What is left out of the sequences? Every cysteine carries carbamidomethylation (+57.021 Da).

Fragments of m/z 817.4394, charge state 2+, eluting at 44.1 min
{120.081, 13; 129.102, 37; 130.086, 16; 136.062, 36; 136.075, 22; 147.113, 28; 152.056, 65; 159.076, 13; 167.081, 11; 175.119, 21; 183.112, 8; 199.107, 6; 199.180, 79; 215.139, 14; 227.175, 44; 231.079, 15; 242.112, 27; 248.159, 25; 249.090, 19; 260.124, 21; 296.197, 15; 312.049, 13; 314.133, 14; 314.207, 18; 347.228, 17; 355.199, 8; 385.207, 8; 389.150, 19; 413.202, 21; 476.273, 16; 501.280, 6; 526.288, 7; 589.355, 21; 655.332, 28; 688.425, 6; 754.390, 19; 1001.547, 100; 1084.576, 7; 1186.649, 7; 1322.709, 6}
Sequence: LLSATM(+15.99)PTDVLEVTK
Estimated confidence: 0.99
Mods: oxidation on M6; Elemental formula: C71H124N16O25S; Neutral mass: 1632.864 Da
Explained peaks: 147.113 y1, 248.159 y2, 347.228 y3, 476.273 y4, 589.355 y5, 688.425 y6, 1001.547 y9, 501.280 y9²⁺, 227.175 b2, 314.207 b3, 129.102 y1-H2O, 130.086 y1-NH3, 296.197 b3-H2O, 199.180 a2, 159.076 int SA, 199.107 int PT, 231.079 int TM(+15.99)-H2O, 242.112 int SAT-H2O, 249.090 int TM(+15.99), 260.124 int SAT, 314.133 int PTD, 413.202 int PTDV, 526.288 int PTDVL, 655.332 int PTDVLE

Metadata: Sampled organism(s): Homo sapiens. Recorded for this sample: material: lung tissue; clinical group: lung squamous cell carcinoma tumor; method: label-free LC-MS/MS, Q Exactive, basic reversed-phase fractionation; fraction: bRPLC fraction 05. Acquired with HCD fragmentation.